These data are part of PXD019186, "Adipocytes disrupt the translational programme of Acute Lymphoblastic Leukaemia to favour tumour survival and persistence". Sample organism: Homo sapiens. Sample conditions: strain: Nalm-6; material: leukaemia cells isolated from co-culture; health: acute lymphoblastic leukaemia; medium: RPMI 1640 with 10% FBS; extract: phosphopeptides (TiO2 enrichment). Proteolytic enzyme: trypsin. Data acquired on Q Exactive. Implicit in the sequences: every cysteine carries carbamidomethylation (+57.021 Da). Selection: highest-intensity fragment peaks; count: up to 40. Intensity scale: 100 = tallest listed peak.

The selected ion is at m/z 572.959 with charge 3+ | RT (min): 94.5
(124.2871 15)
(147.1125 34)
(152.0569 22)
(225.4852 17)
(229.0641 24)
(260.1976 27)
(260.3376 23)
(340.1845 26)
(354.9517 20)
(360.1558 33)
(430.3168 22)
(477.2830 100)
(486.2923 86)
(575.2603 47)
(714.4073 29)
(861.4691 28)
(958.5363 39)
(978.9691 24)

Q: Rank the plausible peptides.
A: KT(+79.97)PPAPSPFDLPELK
Certainty: near certain, 99%
Next best: none

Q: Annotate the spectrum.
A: y1 +K = 147.11, y2 +L = 260.20, y4 +PE = 486.29, y6 +DL = 714.41, y7 +F = 861.47, y8 +P = 958.54, b5 = 575.26, b5-H3PO4 = 477.28, internal-LPE = 340.18, internal-PFD = 360.16

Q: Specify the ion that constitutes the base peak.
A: Ion: b5-H3PO4. m/z: 477.2830. Corresponds to the first 5 residues (KTPPA), charge 1+ after loss of phosphoric acid.

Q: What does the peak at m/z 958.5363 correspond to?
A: For m/z 958.5363, the assignment is y8: the last 8 residues (PFDLPELK), charge 1+.

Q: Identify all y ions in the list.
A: y1, y2, y4, y6, y7 and y8.